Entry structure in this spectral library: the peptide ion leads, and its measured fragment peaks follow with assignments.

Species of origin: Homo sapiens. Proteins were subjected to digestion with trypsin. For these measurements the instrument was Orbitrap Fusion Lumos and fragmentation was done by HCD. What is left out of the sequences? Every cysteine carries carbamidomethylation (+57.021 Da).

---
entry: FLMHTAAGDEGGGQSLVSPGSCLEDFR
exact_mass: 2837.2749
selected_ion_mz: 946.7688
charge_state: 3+
mz_values: [171.077,175.119,187.072,242.114,284.162,322.189,343.163,357.142,374.169,375.156,384.225,412.221,428.252,540.745,624.337,630.310,721.316,756.320,772.382,798.378,813.339,847.923,926.412,944.433,983.431,1045.515,1063.503,1073.474,1074.508,1080.480,1081.501,1105.559,1130.502,1167.511,1187.524,1244.542,1266.581,1436.662,1441.624,1694.835]
intensity_values: [267,141,122,204,125,580,103,119,338,137,118,132,169,222,118,116,169,321,148,498,265,164,153,205,259,131,209,157,123,957,677,131,108,1000,128,166,502,123,105,160]
annotation: [null,"y_1","internal-EG","internal-SPG","internal-VSP","y_2",null,null,null,null,null,null,"internal-QSLV","y_9++",null,"b_5","b_15-H2O++",null,"b_7",null,null,null,"y_7","b_9","y_8",null,null,"b_10",null,"y_9",null,null,"b_11","y_10","b_12","b_13","y_11",null,"b_15-H2O",null]
ID confidence: 0.99